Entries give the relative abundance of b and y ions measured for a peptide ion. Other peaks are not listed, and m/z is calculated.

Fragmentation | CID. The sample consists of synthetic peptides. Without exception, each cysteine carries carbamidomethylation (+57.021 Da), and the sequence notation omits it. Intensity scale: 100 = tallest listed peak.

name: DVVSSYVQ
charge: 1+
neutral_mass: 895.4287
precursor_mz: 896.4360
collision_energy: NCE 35
m/e|RelativeIntensity|ion
314.171|1|b(3)
401.203|2|b(4)
409.208|3|y(3)
488.235|2|b(5)
496.240|3|y(4)
583.272|11|y(5)
651.298|34|b(6)
682.341|10|y(6)
750.367|100|b(7)
781.409|2|y(7)

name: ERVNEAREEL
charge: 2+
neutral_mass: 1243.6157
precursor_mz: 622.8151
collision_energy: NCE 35
m/e|RelativeIntensity|ion
286.151|5|b(2)
350.175|1|b(6)^2+
385.219|3|b(3)
428.225|11|b(7)^2+
492.746|19|b(8)^2+
499.262|11|b(4)
546.288|4|y(4)
557.268|61|b(9)^2+
558.294|100|y(9)^2+
617.325|25|y(5)
628.305|11|b(5)
699.342|5|b(6)
746.368|5|y(6)
860.411|9|y(7)
959.479|15|y(8)

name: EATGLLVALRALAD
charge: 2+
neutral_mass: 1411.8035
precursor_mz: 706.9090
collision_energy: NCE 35
m/e|RelativeIntensity|ion
205.082|3|y(2)
318.166|3|y(3)
389.203|6|y(4)
472.240|4|b(5)
512.811|17|b(10)^2+
527.835|2|y(10)^2+
545.304|21|y(5)
548.330|76|b(11)^2+
556.345|5|y(11)^2+
585.324|11|b(6)
604.872|91|b(12)^2+
606.869|5|y(12)^2+
640.390|100|b(13)^2+
642.388|9|y(13)^2+
658.388|16|y(6)
684.393|16|b(7)
729.425|17|y(7)
755.430|8|b(8)
828.494|15|y(8)
868.514|14|b(9)
941.578|10|y(9)
1024.615|20|b(10)
1054.662|2|y(10)
1095.652|37|b(11)
1111.683|2|y(11)
1208.736|23|b(12)

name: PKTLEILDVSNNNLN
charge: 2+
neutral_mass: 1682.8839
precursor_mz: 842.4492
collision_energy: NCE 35
m/e|RelativeIntensity|ion
327.203|2|b(3)
440.287|6|b(4)
474.231|4|y(4)
569.329|19|b(5)
588.274|5|y(5)
605.838|5|b(11)^2+
662.859|15|b(12)^2+
675.306|33|y(6)
682.413|39|b(6)
719.880|40|b(13)^2+
774.374|25|y(7)
776.422|71|b(14)^2+
793.923|2|y(14)^2+
795.497|62|b(7)
889.401|11|y(8)
910.524|60|b(8)
1002.485|15|y(9)
1009.593|100|b(9)
1096.625|16|b(10)
1115.569|8|y(10)
1210.668|11|b(11)
1244.612|3|y(11)
1324.711|8|b(12)
1438.754|5|b(13)
1458.743|1|y(13)
1551.838|1|b(14)

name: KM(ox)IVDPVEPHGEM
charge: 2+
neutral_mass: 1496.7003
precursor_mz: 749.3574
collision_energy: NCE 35
m/e|RelativeIntensity|ion
276.138|2|b(2)
336.122|2|y(3)
350.142|1|y(6)^2+
389.222|2|b(3)
399.676|2|y(7)^2+
448.203|2|y(8)^2+
473.181|9|y(4)
488.290|9|b(4)
513.270|2|b(9)^2+
555.250|2|y(10)^2+
570.234|57|y(5)
581.800|16|b(10)^2+
603.317|65|b(5)
610.311|11|b(11)^2+
611.792|4|y(11)^2+
685.310|24|y(12)^2+
699.277|20|y(6)
700.370|5|b(6)
798.345|4|y(7)
799.438|20|b(7)
895.398|100|y(8)
928.481|71|b(8)
1010.425|26|y(9)
1025.534|4|b(9)
1109.493|7|y(10)
1162.593|4|b(10)
1219.614|2|b(11)
1222.577|11|y(11)
1369.613|10|y(12)

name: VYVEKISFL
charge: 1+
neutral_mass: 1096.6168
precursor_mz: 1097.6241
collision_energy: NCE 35
m/e|RelativeIntensity|ion
362.207|2|b(3)
479.286|2|y(4)
491.250|12|b(4)
607.381|9|y(5)
619.345|12|b(5)
732.429|92|b(6)
736.424|8|y(6)
819.461|38|b(7)
835.492|7|y(7)
966.529|100|b(8)